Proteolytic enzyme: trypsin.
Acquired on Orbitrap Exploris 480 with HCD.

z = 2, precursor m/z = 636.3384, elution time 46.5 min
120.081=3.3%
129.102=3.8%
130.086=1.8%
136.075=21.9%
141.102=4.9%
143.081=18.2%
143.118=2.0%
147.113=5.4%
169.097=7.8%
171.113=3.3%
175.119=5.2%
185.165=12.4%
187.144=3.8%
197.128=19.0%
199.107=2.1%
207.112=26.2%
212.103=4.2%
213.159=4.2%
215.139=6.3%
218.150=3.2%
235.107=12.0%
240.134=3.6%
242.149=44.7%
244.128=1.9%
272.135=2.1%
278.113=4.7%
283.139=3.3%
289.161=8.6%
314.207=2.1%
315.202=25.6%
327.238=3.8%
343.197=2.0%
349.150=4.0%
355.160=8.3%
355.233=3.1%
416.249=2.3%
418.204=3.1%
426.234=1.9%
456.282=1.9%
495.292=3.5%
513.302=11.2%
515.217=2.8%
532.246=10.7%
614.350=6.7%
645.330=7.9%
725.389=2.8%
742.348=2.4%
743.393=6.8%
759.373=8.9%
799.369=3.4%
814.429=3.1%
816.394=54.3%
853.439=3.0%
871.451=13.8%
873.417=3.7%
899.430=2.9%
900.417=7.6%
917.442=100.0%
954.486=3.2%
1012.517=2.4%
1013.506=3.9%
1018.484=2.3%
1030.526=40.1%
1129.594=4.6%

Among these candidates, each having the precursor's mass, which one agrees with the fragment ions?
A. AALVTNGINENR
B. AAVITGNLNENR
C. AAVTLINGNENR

Option B. Looking at matched b and y ions, we get 11 for A, 15 for B and 11 for C.

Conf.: firm, 99%
Labelled peaks: 175.119 y1, 289.161 y2, 418.204 y3, 532.246 y4, 645.330 y5, 759.373 y6, 816.394 y7, 917.442 y8, 1030.526 y9, 1129.594 y10, 143.081 b2, 242.149 b3, 355.233 b4, 456.282 b5, 513.302 b6, 272.135 y2-NH3, 515.217 y4-NH3, 742.348 y6-NH3, 799.369 y7-NH3, 899.430 y8-H2O, 900.417 y8-NH3, 1012.517 y9-H2O, 1013.506 y9-NH3, 495.292 b6-H2O, 327.238 a4, 143.118 internal AV-CO, 171.113 internal AV, 185.165 internal VI-CO, 187.144 internal IT-CO, 197.128 internal IT-H2O, 213.159 internal VI, 215.139 internal IT, 314.207 internal VIT
Probably mixed in: AYNPAADSTM[+15.9949]GAETPTPAK (3+), giving 147.113 y1, 218.150 y2, 235.107 b2, 315.202 y3, 349.150 b3, 416.249 y4, 614.350 y6, 743.393 y7, 814.429 y8, 871.451 y9, 1018.484 y10